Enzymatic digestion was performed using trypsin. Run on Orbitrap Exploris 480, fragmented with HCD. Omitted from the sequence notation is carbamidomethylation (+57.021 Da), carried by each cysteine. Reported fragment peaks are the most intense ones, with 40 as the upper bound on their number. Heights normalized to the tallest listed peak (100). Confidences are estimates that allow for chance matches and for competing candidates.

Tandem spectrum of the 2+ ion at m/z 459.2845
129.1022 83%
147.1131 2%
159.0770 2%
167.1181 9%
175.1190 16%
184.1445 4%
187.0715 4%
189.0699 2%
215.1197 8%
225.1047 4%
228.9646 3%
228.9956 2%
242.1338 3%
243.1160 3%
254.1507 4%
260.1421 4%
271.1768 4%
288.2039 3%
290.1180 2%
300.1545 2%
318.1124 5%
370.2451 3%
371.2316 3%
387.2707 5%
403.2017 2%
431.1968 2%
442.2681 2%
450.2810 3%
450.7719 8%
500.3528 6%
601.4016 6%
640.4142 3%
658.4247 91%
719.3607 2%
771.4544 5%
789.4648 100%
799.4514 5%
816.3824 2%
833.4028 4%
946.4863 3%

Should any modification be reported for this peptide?
No.

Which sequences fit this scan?
KMGTIVIR - secure, 99%

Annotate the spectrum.
159.0770: internal GT, 175.1190: y1+, 242.1338: b2-H2O+, 243.1160: b2-NH3+, 260.1421: b2+, 271.1768: y2-NH3+, 288.2039: y2+, 290.1180: internal MGT, 370.2451: y3-NH3+, 371.2316: internal GTIV, 387.2707: y3+, 403.2017: internal MGTI, 450.2810: prec-H2O++, 450.7719: prec-NH3++, 500.3528: y4+, 601.4016: y5+, 640.4142: y6-H2O+, 658.4247: y6+, 771.4544: y7-H2O+, 789.4648: y7+
Probable co-eluting peptide: MGEIINEEDAKK, 3+, precursor 459.56. Ions: 147.1131: y1+, 189.0699: b2+, 318.1124: b3+, 431.1968: b4+, 719.3607: y6+, 833.4028: y7+, 946.4863: y8+